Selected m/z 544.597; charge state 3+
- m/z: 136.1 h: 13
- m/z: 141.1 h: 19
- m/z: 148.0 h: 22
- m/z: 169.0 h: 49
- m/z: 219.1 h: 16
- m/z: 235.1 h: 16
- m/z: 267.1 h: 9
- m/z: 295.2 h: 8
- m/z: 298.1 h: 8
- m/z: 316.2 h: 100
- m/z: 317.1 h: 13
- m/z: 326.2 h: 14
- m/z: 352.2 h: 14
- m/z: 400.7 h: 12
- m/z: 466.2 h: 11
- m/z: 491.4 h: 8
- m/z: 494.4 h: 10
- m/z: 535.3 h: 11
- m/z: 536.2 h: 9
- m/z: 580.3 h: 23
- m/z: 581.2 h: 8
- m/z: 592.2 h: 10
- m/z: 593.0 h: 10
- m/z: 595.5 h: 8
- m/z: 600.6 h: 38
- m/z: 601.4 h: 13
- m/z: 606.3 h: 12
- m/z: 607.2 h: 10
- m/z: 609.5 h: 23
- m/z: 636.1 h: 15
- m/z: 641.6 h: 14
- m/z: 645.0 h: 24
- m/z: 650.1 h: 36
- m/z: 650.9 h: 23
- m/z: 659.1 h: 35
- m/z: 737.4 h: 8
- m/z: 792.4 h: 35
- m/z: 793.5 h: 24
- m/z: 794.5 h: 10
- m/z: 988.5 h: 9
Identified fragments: 148.0 -> y1, 219.1 -> y2, 316.2 -> y3, 352.2 -> b3, 466.2 -> b4, 580.3 -> b5, 609.5 -> b11^2+, 659.1 -> b12^2+, 298.1 -> y3-H2O, 600.6 -> b11-H2O^2+, 650.1 -> b12-H2O^2+, 581.2 -> b5 iso1
Peptide: DVHNNPKPNNSVPAE 99%
Mods: none
Intensity explained: 45%
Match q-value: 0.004
Taxon: Ruminiclostridium cellulolyticum
Order not fixed by the main ion series: D1-H3, P6-S11

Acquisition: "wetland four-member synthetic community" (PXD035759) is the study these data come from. Enzyme used for proteolysis: trypsin. For these measurements the instrument was LTQ Orbitrap Elite and fragmentation was done by HCD. Fragment masses are of low resolution, good to about 0.5 m/z.